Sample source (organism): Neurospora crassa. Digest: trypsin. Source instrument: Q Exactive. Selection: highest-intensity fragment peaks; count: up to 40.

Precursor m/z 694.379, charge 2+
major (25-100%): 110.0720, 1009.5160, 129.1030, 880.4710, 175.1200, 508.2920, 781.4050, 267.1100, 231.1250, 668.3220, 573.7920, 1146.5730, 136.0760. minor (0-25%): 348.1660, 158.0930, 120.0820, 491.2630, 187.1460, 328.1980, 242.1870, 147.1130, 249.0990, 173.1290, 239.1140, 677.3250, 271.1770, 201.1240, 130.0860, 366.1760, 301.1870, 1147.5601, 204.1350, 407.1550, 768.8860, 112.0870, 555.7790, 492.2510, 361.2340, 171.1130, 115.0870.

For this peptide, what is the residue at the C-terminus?
Arginine (R).

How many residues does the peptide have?
11 residues.

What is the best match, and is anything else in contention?
LKHEVLGC(cam)YLR (98%)

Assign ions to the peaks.
175.12,y1 +R
668.32,y5
781.41,y6 +L
880.47,y7 +V
1009.52,y8 +E
1146.57,y9 +H
573.79,y9++
242.19,b2 +LK
508.29,b4 +HE
158.09,y1-NH3
271.18,y2-NH3
361.23,b3-H2O
491.26,b4-NH3
171.11,internal LG
239.11,internal HE-CO
249.10,internal HE-H2O
267.11,internal HE
348.17,internal HEV-H2O
366.18,internal HEV
110.07,immonium H
112.09,immonium R-NH3
136.08,immonium Y

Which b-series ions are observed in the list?
b2 and b4.

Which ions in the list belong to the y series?
y1, y5, y6, y7, y8 and y9.

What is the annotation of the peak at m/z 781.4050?
Assignment for m/z 781.4050: y6, i.e. the last 6 residues (LGCYLR), charge 1+.